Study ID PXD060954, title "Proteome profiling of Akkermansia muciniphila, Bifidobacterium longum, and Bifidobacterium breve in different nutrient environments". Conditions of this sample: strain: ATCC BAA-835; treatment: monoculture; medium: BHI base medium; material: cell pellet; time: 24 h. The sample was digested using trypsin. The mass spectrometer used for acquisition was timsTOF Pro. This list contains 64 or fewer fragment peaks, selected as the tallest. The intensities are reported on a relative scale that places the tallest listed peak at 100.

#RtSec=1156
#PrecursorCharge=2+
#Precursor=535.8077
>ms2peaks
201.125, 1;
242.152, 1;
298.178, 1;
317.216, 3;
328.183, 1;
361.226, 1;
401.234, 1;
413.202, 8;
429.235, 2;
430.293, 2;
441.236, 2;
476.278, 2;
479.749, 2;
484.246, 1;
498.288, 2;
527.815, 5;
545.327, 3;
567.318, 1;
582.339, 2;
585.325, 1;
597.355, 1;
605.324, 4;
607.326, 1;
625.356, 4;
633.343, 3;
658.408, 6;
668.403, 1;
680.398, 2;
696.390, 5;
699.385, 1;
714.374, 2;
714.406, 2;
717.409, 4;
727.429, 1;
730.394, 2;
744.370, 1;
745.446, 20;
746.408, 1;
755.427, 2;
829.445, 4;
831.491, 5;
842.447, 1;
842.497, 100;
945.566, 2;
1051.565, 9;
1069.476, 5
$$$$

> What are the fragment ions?
317.216 = y3 +VAK, 545.327 = y5 +DI, 658.408 = y6 +L, 745.446 = y7 +S, 842.497 = y8 +P, 413.202 = b4, 727.429 = y7-H2O, 201.125 = a2, 298.178 = a3, 328.183 = internal DIV, 429.235 = internal SLDI, 625.356 = internal PSLDIV

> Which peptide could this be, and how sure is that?
DIPSLDIVAK
Certainty: 0.99
Not ruled out: none found